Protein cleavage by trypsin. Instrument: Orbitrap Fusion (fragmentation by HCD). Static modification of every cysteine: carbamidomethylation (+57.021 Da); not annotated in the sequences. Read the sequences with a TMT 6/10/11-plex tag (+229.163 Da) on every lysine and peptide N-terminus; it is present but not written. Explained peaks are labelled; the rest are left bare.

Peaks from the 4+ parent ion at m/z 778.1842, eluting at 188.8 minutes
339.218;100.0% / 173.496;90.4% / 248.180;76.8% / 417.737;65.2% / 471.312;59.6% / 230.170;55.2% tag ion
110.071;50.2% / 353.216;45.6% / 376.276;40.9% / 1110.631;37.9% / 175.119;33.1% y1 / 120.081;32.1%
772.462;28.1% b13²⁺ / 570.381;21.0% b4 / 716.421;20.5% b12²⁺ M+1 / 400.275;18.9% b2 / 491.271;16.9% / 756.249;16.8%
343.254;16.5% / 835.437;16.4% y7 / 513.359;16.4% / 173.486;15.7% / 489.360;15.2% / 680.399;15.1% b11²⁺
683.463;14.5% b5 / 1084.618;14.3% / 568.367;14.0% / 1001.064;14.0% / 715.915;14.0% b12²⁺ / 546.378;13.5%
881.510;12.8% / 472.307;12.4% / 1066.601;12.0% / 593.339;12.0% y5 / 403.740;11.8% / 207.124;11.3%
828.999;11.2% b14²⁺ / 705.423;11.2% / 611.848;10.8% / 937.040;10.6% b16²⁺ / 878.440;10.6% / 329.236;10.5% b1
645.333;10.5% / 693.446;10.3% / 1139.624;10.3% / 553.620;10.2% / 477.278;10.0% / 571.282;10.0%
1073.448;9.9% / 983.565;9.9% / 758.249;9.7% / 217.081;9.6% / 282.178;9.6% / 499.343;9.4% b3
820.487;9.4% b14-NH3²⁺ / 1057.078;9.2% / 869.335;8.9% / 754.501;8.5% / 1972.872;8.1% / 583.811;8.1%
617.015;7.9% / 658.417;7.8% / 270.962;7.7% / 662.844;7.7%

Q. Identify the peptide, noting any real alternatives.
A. VAVAIPNRPPDAILTDTTSLNQAALYR 99%
Apparently also in the isolation window: VAIQLNDTHPALAIPELMR/3 at m/z 777.77, with 513.359 = b3, 645.333 = y5, 754.501 = b5, 983.565 = b7, 1084.618 = b8, 1110.631 = y10